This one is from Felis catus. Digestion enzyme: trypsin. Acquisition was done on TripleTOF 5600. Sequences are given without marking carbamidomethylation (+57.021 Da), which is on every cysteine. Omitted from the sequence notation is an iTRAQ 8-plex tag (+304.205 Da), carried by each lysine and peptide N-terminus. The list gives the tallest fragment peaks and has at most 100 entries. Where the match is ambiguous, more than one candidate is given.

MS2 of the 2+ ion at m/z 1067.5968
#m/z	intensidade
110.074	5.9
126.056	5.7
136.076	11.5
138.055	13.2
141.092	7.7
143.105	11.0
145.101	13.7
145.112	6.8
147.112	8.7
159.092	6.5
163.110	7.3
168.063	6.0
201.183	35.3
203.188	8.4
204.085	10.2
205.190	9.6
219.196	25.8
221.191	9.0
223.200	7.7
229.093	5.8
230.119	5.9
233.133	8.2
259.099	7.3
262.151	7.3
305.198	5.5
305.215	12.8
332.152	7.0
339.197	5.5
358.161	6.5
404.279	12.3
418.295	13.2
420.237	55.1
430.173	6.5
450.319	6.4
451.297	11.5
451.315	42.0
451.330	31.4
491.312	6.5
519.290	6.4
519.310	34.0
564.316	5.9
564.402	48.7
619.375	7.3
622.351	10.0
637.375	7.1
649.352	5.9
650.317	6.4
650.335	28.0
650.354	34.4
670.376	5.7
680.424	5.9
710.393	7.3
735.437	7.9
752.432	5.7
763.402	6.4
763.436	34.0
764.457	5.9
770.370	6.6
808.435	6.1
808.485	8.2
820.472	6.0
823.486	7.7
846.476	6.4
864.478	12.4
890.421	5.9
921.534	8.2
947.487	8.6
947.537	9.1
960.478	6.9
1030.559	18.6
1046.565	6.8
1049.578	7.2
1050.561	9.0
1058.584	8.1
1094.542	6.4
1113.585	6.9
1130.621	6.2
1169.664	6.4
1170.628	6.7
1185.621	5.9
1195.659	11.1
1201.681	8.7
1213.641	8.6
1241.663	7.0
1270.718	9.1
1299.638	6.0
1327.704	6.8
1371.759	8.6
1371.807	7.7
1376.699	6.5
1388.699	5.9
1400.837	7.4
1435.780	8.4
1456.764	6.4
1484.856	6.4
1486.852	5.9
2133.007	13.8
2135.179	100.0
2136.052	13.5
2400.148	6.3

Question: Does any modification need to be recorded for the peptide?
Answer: No reportable modification.

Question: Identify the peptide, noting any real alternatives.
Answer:
1) DVMLTTTFLEDIK (firm)

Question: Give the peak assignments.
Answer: {"305.22": "tag ion", "358.16": "int. LED", "420.24": "b1", "451.32": "y1", "491.31": "a2", "519.31": "b2", "564.40": "y2", "622.35": "a3", "650.35": "b3", "735.44": "a4", "763.44": "b4", "808.44": "y11²⁺", "808.49": "y4", "846.48": "b5-H2O", "864.48": "b5", "1058.58": "precursor-H2O²⁺", "1169.66": "y7", "1213.64": "b8", "1270.72": "y8", "1371.76": "y9", "1484.86": "y10"}

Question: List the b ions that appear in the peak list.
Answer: b1, b2, b3, b4, b5 and b8.

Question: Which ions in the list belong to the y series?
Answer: y1, y2, y4, y7, y8, y9, y10 and y11.

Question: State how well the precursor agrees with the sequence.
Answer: The expected m/z is 1067.5999, making the error -2.9 ppm.

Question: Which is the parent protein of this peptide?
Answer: Complement component C9 (C9, A0ABI8A5A3), residues 317 to 329.